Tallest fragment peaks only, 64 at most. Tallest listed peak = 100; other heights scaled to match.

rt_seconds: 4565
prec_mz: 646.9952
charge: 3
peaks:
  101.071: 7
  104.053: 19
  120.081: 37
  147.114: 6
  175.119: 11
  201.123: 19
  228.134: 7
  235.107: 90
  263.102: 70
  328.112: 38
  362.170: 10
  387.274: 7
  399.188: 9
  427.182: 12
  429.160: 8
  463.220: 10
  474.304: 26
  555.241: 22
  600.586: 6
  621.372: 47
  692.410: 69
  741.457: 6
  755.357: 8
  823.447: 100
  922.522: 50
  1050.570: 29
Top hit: DFVTPDDVQVMAFSVLR (99%)
Explained intensity: 95%; Cleavages seen: 11 of 16; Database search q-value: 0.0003; Source protein: MoxR-related protein (VC_A0175, Q9KMZ1); Position in protein: 272-288; Protein's organism: Vibrio cholerae; Measured neutral mass: 1937.964 Da; Residues whose order the peaks leave open: D1-F2, P5-V8, V15-L16
Interpreted peaks: immonium Q 101.071; immonium M 104.053; immonium F 120.081; y1 175.119; int VT 201.123; int VQ 228.134; a2 235.107; b2 263.102; int PDD 328.112; b3 362.170; y3 387.274; int PDDV 427.182; int TPDD 429.160; b4 463.220; y4 474.304; int PDDVQ 555.241; y5 621.372; y6 692.410; y7 823.447; y8 922.522; y9 1050.570

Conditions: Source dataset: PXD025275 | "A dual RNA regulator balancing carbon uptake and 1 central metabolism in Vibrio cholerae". Taxon: Vibrio cholerae O1 biovar El Tor str. N16961. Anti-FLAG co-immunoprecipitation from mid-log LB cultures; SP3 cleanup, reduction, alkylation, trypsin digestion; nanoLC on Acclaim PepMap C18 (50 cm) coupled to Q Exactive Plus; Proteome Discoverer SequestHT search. Conditions of this sample: material: cell lysate immunoprecipitate; genotype: wild type with empty vector control; treatment: anti-FLAG pull-down; medium: LB; time: mid-log phase. Protease: trypsin. For these measurements the instrument was Q Exactive Plus and fragmentation was done by HCD.